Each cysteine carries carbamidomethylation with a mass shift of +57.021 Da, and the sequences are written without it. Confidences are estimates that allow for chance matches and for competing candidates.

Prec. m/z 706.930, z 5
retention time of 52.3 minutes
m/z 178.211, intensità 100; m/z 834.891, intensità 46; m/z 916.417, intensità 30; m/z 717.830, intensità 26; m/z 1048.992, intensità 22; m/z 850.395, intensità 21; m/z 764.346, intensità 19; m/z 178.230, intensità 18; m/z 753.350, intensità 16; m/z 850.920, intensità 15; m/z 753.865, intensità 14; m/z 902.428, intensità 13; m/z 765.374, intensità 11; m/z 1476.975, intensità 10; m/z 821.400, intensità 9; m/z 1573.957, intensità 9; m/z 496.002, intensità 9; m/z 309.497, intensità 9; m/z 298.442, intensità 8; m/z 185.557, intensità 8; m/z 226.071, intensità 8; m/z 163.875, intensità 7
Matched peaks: 764.346 [y_7+], 850.395 [y_16++], 717.830 [b_10++], 753.350 [b_11++], 834.891 [b_12++], 916.417 [b_13++], 1048.992 [b_16++]
First choice: RRPHK(gg)EEEEEAYYPPAPPPYSETDSQASR
Probability correct: 0.60
Neutral mass: 3529.614 Da

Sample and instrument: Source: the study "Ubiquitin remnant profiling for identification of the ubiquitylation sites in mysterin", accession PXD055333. Species of origin: Homo sapiens. Digestion: trypsin. Instrument used: Orbitrap Fusion Lumos. Fragmentation used: HCD.